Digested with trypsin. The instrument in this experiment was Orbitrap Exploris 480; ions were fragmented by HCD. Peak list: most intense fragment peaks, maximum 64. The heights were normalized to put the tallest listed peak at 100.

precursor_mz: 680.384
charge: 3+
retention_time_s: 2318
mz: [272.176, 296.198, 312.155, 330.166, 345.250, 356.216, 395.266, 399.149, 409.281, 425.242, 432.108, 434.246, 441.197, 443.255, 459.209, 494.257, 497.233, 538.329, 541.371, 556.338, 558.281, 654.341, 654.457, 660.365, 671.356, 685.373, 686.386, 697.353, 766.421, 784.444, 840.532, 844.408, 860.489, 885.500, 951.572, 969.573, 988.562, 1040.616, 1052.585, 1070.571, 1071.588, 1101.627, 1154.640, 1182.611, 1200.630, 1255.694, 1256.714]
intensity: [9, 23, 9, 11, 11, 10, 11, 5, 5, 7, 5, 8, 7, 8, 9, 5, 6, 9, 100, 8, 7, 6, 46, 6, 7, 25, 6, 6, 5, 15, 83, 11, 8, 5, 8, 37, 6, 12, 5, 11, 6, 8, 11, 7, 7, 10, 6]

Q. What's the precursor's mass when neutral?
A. M = (m/z − 1.00728) × 3 = 2038.130 Da.

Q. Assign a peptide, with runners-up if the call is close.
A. LIESLEVTNAEWLPVVVK, probability 99%

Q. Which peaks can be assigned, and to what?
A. internal PVV 296.20 | internal IES-H2O 312.16 | internal IES 330.17 | y3 345.25 | b3 356.22 | internal PVVV 395.27 | internal LPVV 409.28 | b4-H2O 425.24 | b4 443.26 | internal ESLE 459.21 | b5-H2O 538.33 | y5 541.37 | b5 556.34 | y6 654.46 | b6 685.37 | b7-H2O 766.42 | b7 784.44 | y7 840.53 | b8 885.50 | y8-H2O 951.57 | y8 969.57 | y9 1040.62 | b10 1070.57 | y10 1154.64 | b11-NH3 1182.61 | y11 1255.69

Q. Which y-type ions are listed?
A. y3, y5, y6, y7, y8, y9, y10 and y11.

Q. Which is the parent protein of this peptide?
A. Immunity MXAN-0049 protein domain-containing protein (MXAN_0046, Q1DG94), residues 95 to 112.

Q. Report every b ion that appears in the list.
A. b3, b4, b5, b6, b7, b8 and b10.